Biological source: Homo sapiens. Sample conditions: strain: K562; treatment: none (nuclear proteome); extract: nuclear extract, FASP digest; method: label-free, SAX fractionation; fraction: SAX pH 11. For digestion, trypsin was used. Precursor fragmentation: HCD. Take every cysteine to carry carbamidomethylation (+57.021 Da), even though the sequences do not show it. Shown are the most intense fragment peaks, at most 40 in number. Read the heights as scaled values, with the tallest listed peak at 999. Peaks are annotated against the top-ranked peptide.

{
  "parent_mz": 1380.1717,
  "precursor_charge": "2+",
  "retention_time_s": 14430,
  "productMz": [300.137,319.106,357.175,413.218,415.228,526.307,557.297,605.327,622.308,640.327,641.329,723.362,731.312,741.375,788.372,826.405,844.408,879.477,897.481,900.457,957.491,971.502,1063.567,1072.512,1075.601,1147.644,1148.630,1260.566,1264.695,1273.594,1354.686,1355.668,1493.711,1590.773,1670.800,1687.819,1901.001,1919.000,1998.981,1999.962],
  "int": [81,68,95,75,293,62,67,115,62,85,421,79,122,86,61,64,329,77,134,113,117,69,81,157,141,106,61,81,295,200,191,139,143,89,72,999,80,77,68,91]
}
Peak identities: 300.137 int PAM, 319.106 b3, 413.218 int LPAM, 415.228 y4, 526.307 int PAMLL, 557.297 y6, 641.329 int PAMLLD, 731.312 b7, 788.372 y8, 826.405 b8-H2O, 844.408 b8, 957.491 b9, 1072.512 b10, 1493.711 y15, 1590.773 y16, 1670.800 y17-NH3, 1687.819 y17
Likeliest peptide: ASCLPAMLLDPPPGSHVIDACAAPGNK
Assignment confidence: 90%
Not ruled out: nothing close
Chemical formula: C118H191N33O37S3
Calculated monoisotopic mass: 2758.3241 Da
Mass error: +1.7 ppm
Backbone bonds with an ion: 10 of 26
Protein: 28S rRNA (cytosine-C(5))-methyltransferase (NSUN5, Q96P11)
Protein positions: 214-240
Protein's organism: Homo sapiens
Precursor neutral mass: 2758.329 Da